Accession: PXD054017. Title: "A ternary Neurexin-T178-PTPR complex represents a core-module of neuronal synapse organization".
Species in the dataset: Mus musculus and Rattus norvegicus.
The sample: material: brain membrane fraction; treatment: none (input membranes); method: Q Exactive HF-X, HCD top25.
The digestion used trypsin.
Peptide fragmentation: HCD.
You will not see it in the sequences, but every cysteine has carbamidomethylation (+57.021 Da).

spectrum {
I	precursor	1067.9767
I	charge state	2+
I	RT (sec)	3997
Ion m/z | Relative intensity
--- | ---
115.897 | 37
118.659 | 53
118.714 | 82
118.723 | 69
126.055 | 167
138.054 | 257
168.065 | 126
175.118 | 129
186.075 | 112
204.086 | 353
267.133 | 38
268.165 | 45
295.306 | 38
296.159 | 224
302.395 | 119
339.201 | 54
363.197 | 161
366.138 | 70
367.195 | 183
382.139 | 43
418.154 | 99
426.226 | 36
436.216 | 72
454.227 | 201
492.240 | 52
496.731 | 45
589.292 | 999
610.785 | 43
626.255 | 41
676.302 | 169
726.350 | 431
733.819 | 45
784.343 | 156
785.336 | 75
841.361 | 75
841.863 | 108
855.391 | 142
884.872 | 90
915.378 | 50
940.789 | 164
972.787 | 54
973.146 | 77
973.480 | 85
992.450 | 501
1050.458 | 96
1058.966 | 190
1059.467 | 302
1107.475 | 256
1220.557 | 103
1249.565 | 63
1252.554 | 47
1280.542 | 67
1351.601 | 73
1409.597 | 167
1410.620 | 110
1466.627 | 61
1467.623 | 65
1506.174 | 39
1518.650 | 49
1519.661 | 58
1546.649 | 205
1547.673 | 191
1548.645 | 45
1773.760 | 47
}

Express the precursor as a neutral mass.
In daltons, 2133.939, from (m/z − 1.00728) × 2.

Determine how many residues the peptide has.
Peptide length = 19 residues.

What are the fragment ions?
* 175.12 = y1
* 268.17 = a3
* 296.16 = b3
* 339.20 = a4
* 363.20 = y3
* 367.20 = b4
* 382.14 = int. DHE
* 418.15 = int. SSQD
* 426.23 = a5
* 436.22 = b5-18
* 454.23 = b5
* 492.24 = y4
* 589.29 = y5
* 610.79 = y10^2
* 676.30 = y11^2
* 726.35 = y6
* 733.82 = y12^2
* 784.34 = b8
* 785.34 = b8 13C
* 841.36 = y14^2
* 841.86 = y14^2 13C
* 855.39 = y7
* 884.87 = y15^2
* 915.38 = b9
* 992.45 = y8
* 1058.97 = precursor-18^2
* 1059.47 = precursor-17^2
* 1107.48 = y9
* 1220.56 = y10
* 1252.55 = a12
* 1280.54 = b12
* 1351.60 = y11
* 1409.60 = b13
* 1410.62 = b13 13C
* 1466.63 = y12
* 1467.62 = y12 13C
* 1518.65 = a14
* 1519.66 = a14 13C
* 1546.65 = b14
* 1547.67 = b14 13C

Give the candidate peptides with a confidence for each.
#1 (-17.03)-QLAASSQDMIDHEHPESTR [confident]